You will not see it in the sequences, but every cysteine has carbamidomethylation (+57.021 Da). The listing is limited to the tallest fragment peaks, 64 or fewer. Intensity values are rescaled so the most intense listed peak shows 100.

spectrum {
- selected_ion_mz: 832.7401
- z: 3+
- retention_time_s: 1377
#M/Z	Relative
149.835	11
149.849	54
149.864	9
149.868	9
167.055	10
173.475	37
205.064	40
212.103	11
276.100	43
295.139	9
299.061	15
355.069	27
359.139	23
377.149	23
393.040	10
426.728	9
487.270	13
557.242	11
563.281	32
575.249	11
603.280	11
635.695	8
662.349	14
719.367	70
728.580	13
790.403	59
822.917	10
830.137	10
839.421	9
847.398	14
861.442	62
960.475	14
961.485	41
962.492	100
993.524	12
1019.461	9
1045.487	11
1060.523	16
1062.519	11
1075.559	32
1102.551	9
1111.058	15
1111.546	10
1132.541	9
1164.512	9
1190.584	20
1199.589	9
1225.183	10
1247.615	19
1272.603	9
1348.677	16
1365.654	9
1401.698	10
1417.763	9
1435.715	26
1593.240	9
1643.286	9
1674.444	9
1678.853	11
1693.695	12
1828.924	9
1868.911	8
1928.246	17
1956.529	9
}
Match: M[+15.9949]GATPTPFK[+114.0429]STGDITAAGVTEASR
Probability: 99%
Calculated mass: 2495.1962 Da; Mass error: +0.9 ppm; Measured neutral mass: 2495.198 Da
Explained peaks:
205.064 → b2
212.103 → b3-CH4SO
276.100 → b3
359.139 → b4-H2O
377.149 → b4
487.270 → int(PFK[+114.0429])
557.242 → b6-H2O
563.281 → y5
575.249 → b6
662.349 → y6
719.367 → y7
790.403 → y8
839.421 → y16²⁺
861.442 → y9
961.485 → y18²⁺
962.492 → y10
1060.523 → y20²⁺
1075.559 → y11
1102.551 → y21-NH3²⁺
1111.058 → y21²⁺
1190.584 → y12
1247.615 → y13
1348.677 → y14
1435.715 → y15

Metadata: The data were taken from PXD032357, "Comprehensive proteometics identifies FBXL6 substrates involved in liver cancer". Organism(s): Mus musculus. The sample: material: liver tissue; health: hepatocellular carcinoma. The sample was digested using trypsin. Run on Orbitrap Fusion, fragmented with HCD.